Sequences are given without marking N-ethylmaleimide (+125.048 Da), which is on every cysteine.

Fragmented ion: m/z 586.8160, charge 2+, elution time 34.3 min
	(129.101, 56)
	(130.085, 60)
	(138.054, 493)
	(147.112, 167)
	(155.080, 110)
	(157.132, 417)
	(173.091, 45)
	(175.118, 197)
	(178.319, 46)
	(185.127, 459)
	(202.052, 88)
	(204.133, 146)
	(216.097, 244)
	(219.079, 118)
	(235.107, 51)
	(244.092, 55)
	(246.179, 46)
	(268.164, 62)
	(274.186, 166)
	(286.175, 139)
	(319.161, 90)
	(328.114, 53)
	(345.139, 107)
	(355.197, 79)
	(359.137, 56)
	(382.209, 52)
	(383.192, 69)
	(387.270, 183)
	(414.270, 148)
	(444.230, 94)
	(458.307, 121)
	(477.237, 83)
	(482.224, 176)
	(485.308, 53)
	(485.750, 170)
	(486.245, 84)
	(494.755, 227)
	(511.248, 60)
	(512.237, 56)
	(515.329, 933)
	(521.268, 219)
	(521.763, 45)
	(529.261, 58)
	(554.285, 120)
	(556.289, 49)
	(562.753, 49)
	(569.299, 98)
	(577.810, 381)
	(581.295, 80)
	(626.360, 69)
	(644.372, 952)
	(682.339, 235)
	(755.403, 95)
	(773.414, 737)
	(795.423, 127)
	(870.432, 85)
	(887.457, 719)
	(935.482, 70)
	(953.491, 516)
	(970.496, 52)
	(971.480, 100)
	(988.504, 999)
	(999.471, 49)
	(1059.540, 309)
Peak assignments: 175.118: y1 +R, 274.186: y2 +V, 387.270: y3 +I, 458.307: y4 +A, 515.329: y5 +G, 644.372: y6 +E, 773.414: y7 +E, 887.457: y8 +N, 444.230: y8++, 988.504: y9 +T, 494.755: y9++, 1059.540: y10 +A, 185.127: b2 +LA, 286.175: b3 +T, 529.261: b5 +NE, 626.360: y6-H2O, 755.403: y7-H2O, 870.432: y8-NH3, 970.496: y9-H2O, 971.480: y9-NH3, 485.750: y9-H2O++, 486.245: y9-NH3++, 521.268: y10-H2O++, 521.763: y10-NH3++, 268.164: b3-H2O, 382.209: b4-H2O, 383.192: b4-NH3, 511.248: b5-H2O, 512.237: b5-NH3, 157.132: a2, 577.810: precursor-H2O++, 155.080: int(AT-H2O), 173.091: int(AT), 216.097: int(TN), 244.092: int(NE), 345.139: int(TNE)
Sequence: LATNEEGAIVR
Certainty: high, 99%
Molecular formula: C49H85N15O18
Error: -1.9 ppm
Intensity explained: 72%
Bonds covered: 10 of 10
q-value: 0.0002
Measured neutral mass: 1171.617 Da
Order not fixed by the main ion series: none

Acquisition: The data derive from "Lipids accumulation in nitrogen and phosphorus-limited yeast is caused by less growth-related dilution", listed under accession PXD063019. Organisms in this study: Yarrowia lipolytica and Rhodotorula toruloides. Conditions of this sample: strain: IFO0880; material: cells; method: label-free data-dependent acquisition, Orbitrap Fusion Lumos. Digestion protease: trypsin. Fragment ions were generated by HCD.